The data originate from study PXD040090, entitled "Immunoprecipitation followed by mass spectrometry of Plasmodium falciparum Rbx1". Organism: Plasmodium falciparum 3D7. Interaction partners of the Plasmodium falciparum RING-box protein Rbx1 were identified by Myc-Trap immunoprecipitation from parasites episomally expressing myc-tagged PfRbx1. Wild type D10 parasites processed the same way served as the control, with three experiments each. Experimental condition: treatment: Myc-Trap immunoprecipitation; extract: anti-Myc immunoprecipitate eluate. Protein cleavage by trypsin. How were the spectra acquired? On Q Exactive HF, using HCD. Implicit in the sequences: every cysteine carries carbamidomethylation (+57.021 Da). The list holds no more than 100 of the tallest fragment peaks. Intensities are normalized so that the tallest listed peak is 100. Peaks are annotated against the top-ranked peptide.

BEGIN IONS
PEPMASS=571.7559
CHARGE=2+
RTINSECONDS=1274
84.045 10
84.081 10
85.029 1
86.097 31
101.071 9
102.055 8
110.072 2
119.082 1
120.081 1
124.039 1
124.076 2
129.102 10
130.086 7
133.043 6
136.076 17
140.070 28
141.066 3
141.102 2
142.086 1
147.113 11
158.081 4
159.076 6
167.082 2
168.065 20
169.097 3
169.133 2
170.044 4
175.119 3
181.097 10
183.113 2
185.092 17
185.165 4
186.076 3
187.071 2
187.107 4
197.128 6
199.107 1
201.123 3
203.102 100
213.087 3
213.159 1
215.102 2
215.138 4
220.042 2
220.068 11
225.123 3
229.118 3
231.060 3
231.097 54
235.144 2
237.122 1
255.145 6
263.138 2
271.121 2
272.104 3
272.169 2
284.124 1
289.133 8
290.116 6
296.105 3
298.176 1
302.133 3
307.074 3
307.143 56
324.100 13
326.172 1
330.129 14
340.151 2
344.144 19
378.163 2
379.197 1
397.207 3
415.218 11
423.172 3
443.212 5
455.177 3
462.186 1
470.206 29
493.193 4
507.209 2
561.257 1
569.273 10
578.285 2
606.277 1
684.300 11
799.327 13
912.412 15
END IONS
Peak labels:
84.045 immonium E-H2O
84.081 immonium K-NH3
86.097 immonium L/I
102.055 immonium E
129.102 y1-H2O
130.086 y1-NH3
133.043 immonium C(cam)
136.076 immonium Y
147.113 y1
187.107 int(DV-CO)
201.123 int(LD-CO)
203.102 a2
213.087 b2-H2O
215.102 int(DV)
229.118 int(LD)
231.060 int(DD)
231.097 b2
235.144 int(VY-CO)
263.138 int(VY)
289.133 y2-H2O
290.116 y2-NH3
296.105 int(YC-CO)
307.143 y2
324.100 int(YC)
326.172 b3-H2O
330.129 int(DDV)
344.144 int(LDD)
378.163 int(DVY)
423.172 int(VYC)
443.212 int(LDDV)
470.206 y3
493.193 int(DDVY)
569.273 y4
684.300 y5
799.327 y6
912.412 y7
Sequence: TELDDVYCK 0.99
Calculated monoisotopic mass: 1141.4961 Da
Mass error: +1.0 ppm
Bond coverage: 7 of 8
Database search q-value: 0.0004
Protein's organism: Plasmodium falciparum
Measured neutral mass: 1141.497 Da
Termini: one end was not made by the enzyme
Stretches of unproven order: T1-E2